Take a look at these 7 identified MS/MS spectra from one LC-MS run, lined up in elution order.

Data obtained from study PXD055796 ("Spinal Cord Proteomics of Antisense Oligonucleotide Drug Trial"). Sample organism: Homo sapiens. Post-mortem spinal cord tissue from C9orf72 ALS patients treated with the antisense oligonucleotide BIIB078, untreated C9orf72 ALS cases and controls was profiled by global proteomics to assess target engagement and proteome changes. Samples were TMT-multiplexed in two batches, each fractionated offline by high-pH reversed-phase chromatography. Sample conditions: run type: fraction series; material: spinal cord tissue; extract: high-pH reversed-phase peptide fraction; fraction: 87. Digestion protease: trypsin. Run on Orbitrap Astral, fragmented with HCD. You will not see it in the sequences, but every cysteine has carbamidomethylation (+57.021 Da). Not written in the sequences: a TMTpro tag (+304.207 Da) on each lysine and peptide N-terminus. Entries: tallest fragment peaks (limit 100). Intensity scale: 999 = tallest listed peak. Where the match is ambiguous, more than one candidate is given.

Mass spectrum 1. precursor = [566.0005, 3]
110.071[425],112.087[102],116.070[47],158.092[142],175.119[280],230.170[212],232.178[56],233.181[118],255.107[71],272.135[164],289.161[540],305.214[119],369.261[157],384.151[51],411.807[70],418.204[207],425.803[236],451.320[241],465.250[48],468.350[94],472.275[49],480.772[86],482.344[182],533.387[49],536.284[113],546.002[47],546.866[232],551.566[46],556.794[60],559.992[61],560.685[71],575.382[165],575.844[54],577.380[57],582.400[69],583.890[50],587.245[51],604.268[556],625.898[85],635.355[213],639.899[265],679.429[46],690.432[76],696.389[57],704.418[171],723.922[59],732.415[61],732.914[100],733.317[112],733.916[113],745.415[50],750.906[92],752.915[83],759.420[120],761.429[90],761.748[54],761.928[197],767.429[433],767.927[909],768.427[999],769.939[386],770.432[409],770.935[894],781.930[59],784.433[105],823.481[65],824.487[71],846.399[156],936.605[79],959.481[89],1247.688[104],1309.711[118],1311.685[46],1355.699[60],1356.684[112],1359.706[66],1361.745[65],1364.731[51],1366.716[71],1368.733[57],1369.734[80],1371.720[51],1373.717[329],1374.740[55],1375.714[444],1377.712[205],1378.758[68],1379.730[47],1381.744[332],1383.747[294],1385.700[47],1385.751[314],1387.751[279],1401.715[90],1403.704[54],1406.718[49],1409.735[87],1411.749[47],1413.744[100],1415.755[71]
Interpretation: KLLEGEENR
Certainty: 0.99
Labelled peaks: 112.087 Imm-R-NH3 | 158.092 y_1-NH3 | 175.119 y_1 | 272.135 y_2-NH3 | 289.161 y_2 | 305.214 whole tag | 369.261 b_1++ | 418.204 y_3 | 425.803 b_2++ | 482.344 b_3++ | 546.866 b_4++ | 559.992 prec-H2O+++ | 575.382 b_5++ | 587.245 y_5-NH3 | 604.268 y_5 | 639.899 b_6++ | 704.418 b_7++ | 733.317 y_6 | 846.399 y_7 | 959.481 y_8

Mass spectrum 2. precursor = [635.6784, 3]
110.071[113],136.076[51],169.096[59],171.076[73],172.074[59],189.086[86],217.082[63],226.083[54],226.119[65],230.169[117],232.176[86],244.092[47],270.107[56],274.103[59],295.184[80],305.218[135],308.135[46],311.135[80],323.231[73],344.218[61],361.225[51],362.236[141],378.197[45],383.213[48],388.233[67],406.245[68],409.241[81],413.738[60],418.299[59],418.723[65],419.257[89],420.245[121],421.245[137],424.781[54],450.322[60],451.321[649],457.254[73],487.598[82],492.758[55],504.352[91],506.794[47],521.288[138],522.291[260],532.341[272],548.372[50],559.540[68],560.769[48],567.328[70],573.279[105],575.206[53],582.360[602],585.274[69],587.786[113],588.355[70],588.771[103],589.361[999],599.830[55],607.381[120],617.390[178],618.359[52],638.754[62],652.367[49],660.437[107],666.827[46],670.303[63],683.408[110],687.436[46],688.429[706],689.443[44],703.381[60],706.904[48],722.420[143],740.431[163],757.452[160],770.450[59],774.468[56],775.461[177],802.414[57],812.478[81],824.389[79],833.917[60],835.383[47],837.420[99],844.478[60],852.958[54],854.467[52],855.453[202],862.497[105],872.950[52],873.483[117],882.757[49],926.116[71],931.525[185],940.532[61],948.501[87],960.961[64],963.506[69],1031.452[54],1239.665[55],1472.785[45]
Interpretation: GGLGVSSSTDGTMK
Certainty: 0.99
Labelled peaks: 171.076 ST-H2O internal | 189.086 ST internal | 217.082 TD internal | 274.103 TDG internal | 362.236 b_1 | 419.257 b_2 | 451.321 y_1 | 504.352 a_3 | 532.341 b_3 | 582.360 y_2 | 589.361 b_4 | 660.437 a_5 | 683.408 y_3 | 688.429 b_5 | 722.420 y_4-H2O | 740.431 y_4 | 757.452 b_6-H2O | 775.461 b_6 | 844.478 b_7-H2O | 855.453 y_5 | 862.497 b_7 | 931.525 b_8-H2O

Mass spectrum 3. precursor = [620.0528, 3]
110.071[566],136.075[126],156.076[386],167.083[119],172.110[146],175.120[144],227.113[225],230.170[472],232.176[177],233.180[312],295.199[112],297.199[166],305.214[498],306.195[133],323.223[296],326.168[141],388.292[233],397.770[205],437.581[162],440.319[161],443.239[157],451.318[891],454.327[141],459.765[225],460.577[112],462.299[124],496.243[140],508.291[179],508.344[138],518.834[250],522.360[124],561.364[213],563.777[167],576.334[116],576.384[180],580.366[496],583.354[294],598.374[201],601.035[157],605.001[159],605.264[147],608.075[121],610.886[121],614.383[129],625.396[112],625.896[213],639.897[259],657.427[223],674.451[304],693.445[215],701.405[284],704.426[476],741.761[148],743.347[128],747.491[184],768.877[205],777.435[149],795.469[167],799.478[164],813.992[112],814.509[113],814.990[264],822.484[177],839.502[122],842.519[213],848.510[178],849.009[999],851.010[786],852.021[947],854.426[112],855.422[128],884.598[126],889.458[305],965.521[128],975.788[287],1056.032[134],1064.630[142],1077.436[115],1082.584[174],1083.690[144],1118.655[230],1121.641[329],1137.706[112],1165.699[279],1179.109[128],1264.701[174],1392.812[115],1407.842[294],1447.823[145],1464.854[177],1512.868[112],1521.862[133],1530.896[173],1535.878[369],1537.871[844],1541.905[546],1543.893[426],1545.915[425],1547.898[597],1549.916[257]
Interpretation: KGIEELEK
Certainty: 0.99
Labelled peaks: 305.214 whole tag | 397.770 b_2++ | 451.318 y_1 | 518.834 b_4++ | 580.366 y_2 | 583.354 b_5++ | 614.383 prec-NH3+++ | 639.897 b_6++ | 693.445 y_3 | 704.426 b_7++ | 822.484 y_4 | 1121.641 y_7 | 1137.706 a_5 | 1165.699 b_5 | 1407.842 b_7

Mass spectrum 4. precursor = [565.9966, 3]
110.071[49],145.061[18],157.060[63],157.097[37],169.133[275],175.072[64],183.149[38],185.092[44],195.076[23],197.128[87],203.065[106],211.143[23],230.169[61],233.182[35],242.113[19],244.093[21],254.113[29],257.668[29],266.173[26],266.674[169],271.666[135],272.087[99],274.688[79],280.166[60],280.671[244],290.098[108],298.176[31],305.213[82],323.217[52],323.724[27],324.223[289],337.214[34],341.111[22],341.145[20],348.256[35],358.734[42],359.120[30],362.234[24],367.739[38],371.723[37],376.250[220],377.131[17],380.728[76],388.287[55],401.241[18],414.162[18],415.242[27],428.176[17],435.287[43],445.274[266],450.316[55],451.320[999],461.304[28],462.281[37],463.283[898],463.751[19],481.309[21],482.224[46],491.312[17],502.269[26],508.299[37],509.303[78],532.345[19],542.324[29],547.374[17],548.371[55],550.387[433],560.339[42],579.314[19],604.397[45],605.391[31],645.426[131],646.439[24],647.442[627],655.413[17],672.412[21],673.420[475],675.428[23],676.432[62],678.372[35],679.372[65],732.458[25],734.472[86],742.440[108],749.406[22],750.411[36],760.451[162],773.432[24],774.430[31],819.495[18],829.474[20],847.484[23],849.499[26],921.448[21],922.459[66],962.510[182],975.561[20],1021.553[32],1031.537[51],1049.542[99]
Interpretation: ASPLSSDSPVK
Certainty: 0.99
Labelled peaks: 157.060 SS-H2O internal | 157.097 SP-CO internal | 169.133 PV-CO internal | 175.072 SS internal | 183.149 PL-CO internal | 185.092 SP internal | 197.128 PV internal | 203.065 SD internal | 211.143 PL internal | 272.087 SSD-H2O internal | 280.166 SPL-H2O internal | 290.098 SSD internal | 298.176 SPL internal | 305.213 whole tag | 324.223 y_3++ | 348.256 a_1 | 358.734 y_4-H2O++ | 367.739 y_4++ | 376.250 b_1 | 377.131 SSDS internal | 435.287 a_2 | 445.274 b_2-H2O | 451.320 y_1 | 463.283 b_2 | 532.345 a_3 | 542.324 b_3-H2O | 550.387 y_2 | 560.339 b_3 | 645.426 a_4 | 647.442 y_3 | 655.413 b_4-H2O | 673.420 b_4 | 732.458 a_5 | 734.472 y_4 | 742.440 b_5-H2O | 760.451 b_5 | 829.474 b_6-H2O | 847.484 b_6 | 849.499 y_5 | 962.510 b_7 | 1021.553 a_8 | 1031.537 b_8-H2O | 1049.542 b_8

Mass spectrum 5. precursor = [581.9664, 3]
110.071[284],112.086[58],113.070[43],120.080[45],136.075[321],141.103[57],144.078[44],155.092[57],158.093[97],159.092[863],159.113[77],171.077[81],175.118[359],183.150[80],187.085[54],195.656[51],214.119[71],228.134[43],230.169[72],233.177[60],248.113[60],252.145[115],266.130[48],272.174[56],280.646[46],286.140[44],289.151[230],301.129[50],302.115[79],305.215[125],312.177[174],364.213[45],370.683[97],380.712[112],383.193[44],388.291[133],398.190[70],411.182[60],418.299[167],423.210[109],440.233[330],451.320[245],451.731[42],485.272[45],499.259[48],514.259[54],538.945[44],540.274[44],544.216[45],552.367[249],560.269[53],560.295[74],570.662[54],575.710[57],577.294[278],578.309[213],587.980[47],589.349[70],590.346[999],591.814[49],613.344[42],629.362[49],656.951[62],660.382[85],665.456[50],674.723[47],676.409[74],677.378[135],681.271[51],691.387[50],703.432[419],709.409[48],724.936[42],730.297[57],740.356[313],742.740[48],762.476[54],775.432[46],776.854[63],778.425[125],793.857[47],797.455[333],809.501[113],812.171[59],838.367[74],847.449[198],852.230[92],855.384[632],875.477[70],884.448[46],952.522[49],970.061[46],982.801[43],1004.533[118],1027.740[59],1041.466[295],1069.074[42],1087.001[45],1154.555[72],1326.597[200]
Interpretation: LGDLWDYHQHR
Certainty: 0.99
Labelled peaks: 110.071 Imm-H | 112.086 Imm-R-NH3 | 136.075 Imm-Y | 158.093 y_1-NH3 | 159.092 Imm-W | 175.118 y_1 | 286.140 GDL internal | 289.151 y_4++ | 301.129 YH internal | 302.115 WD internal | 305.215 whole tag | 312.177 y_2 | 370.683 y_5++ | 418.299 b_1 | 423.210 y_3-NH3 | 440.233 y_3 | 544.216 DYHQ internal | 560.269 y_4-NH3 | 577.294 y_4 | 590.346 b_3 | 703.432 b_4 | 740.356 y_5 | 838.367 y_6-NH3 | 855.384 y_6 | 1004.533 b_6 | 1041.466 y_7 | 1154.555 y_8 | 1326.597 y_10

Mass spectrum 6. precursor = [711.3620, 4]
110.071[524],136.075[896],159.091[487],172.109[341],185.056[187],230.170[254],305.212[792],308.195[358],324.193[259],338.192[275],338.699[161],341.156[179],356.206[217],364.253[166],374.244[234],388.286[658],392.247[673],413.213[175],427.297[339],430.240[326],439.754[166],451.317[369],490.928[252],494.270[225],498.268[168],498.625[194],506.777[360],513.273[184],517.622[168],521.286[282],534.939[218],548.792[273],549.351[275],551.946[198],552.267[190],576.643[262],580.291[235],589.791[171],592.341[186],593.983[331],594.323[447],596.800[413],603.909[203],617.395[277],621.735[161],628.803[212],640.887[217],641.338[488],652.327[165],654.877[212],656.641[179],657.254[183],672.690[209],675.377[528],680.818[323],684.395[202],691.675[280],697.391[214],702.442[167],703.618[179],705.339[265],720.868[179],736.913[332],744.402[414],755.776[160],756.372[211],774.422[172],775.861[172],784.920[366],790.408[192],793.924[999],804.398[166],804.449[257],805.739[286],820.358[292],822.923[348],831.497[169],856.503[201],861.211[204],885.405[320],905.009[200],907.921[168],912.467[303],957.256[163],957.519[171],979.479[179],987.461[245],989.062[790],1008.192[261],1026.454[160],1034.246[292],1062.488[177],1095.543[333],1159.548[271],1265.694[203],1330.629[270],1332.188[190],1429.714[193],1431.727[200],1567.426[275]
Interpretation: SPWSNKYDPPLEDGAM(+15.99)PSAR
Certainty: 0.90
Labelled peaks: 136.075 Imm-Y | 159.091 Imm-W | 305.212 whole tag | 308.195 PPL internal | 364.253 a_1 | 392.247 b_1 | 413.213 y_4-NH3 | 430.240 y_4 | 552.267 PPLED internal | 596.800 y_12-CH4SO++ | 628.803 y_12++ | 641.338 y_7-CH4SO | 654.877 b_6++ | 675.377 b_3 | 705.339 y_7 | 744.402 b_4-H2O | 784.920 b_8-H2O++ | 793.924 b_8++ | 820.358 y_8 | 885.405 y_9-CH4SO | 1062.488 y_10 | 1095.543 y_11-CH4SO | 1159.548 y_11

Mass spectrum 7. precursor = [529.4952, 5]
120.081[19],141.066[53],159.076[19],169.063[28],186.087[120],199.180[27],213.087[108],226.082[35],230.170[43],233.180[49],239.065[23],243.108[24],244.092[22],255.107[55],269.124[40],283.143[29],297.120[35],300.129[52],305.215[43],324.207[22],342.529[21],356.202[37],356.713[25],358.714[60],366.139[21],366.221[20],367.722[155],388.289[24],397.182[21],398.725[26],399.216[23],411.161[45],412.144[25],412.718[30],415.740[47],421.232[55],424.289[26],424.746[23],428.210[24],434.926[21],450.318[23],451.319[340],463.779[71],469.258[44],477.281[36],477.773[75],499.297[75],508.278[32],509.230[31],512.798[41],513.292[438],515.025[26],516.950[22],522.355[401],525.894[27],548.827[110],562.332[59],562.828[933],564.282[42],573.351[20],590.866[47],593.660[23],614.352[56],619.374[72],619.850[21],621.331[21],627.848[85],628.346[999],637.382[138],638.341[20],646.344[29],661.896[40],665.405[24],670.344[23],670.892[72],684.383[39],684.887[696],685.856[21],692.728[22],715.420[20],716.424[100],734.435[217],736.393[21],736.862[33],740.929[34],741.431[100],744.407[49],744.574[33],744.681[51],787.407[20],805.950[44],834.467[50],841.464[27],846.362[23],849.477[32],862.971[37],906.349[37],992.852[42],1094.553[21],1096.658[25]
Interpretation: NRHEIAVMLLEGGANPDAK
Certainty: 0.99
Labelled peaks: 186.087 AN internal | 213.087 PD internal | 226.082 EGG-H2O internal | 243.108 GAN internal | 244.092 EGG internal | 300.129 GGAN internal | 305.215 whole tag | 342.529 b_6+++ | 356.713 b_3++ | 358.714 y_4-H2O++ | 367.722 y_4++ | 412.718 b_4-NH3++ | 415.740 y_5-H2O++ | 421.232 b_4++ | 424.746 y_5++ | 451.319 y_1 | 469.258 b_5-NH3++ | 477.773 b_5++ | 508.278 y_8-H2O++ | 513.292 b_6++ | 522.355 y_2 | 525.894 prec-H2O^5 | 562.828 b_7++ | 619.374 y_3-H2O | 628.346 b_8++ | 637.382 y_3 | 638.341 y_10++ | 684.887 b_9++ | 716.424 y_4-H2O | 734.435 y_4 | 741.431 b_10++ | 805.950 b_11++ | 834.467 b_12++ | 841.464 b_4 | 862.971 b_13++